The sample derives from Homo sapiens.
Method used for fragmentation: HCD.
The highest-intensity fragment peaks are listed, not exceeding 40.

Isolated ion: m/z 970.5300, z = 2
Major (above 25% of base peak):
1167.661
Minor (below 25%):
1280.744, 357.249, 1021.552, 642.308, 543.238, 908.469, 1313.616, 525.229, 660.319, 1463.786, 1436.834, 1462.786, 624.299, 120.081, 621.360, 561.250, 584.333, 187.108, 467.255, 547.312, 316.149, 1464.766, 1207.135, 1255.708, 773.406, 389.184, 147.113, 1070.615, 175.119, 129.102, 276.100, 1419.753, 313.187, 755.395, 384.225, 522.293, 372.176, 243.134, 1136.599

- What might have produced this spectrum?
  SVESTGVLPPDVLVSEAIK
Reliability: 0.99

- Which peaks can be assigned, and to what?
  129.102 is y1-H2O, 147.113 is y1, 187.108 is b2, 316.149 is b3, 522.293 is internal-PPDVL, 543.238 is b6-H2O, 547.312 is y5, 561.250 is b6, 584.333 is y11++, 621.360 is internal-PPDVLV, 642.308 is b7-H2O, 660.319 is b7, 755.395 is b8-H2O, 773.406 is b8, 1070.615 is y10, 1167.661 is y11, 1280.744 is y12, 1436.834 is y14, 1462.786 is b15-H2O, 1463.786 is b15-H2O iso1

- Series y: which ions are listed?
  y1, y5, y10, y11, y12 and y14.

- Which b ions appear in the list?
  b2, b3, b6, b7 and b8.